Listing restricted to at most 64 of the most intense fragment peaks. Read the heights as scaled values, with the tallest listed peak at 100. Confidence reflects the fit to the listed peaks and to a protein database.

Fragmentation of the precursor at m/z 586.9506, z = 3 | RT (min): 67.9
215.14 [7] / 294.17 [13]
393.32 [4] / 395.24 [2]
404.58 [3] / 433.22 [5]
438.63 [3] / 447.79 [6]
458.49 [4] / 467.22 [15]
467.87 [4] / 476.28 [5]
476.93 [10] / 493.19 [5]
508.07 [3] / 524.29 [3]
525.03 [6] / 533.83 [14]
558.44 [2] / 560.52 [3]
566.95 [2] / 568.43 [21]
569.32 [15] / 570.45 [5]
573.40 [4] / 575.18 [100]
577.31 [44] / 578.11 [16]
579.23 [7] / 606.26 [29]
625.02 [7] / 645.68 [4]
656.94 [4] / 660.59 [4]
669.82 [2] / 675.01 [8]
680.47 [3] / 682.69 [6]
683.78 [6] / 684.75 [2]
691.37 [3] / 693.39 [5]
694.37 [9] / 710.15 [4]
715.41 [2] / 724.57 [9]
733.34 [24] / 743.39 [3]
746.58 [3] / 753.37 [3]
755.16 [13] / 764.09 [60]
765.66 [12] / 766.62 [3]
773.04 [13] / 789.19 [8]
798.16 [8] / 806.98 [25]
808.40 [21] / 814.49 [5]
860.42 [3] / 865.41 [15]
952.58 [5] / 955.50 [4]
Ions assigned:
ion	m/z
y2 +FK	294.17
y3 +V	393.32
y5 +DW	694.37
y6 +N	808.40
y7 +G	865.41
y7^2	433.22
y8 +S	952.58
y8^2	476.93
y10^2 +SN	577.31
y12^2 +DI	691.37
y13^2 +Y	773.04
b2 +LT	215.14
b4 +YD	493.19
b5 +I	606.26
b6 +S	693.39
b8^2 +NS	447.79
b13^2	733.34
b14^2 +F	806.98
y10-18^2	568.43
y13-18^2	764.09
b9-18^2	467.22
b13-18^2	724.57
Ranked matches:
#1 LTYDISNSGNDWVFK, confident
PTMs: none
Chemical formula: C80H115N19O26
Calculated monoisotopic mass: 1757.8261 Da
Explained intensity: 52%
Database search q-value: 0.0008

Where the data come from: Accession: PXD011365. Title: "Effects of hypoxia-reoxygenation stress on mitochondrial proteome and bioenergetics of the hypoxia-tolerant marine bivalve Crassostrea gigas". Organism(s): Magallana gigas. Sample conditions: material: gill mitochondria. Proteolysis was carried out with trypsin. MS/MS fragmentation: CID. MS2 resolution: low (0.5 m/z tolerance).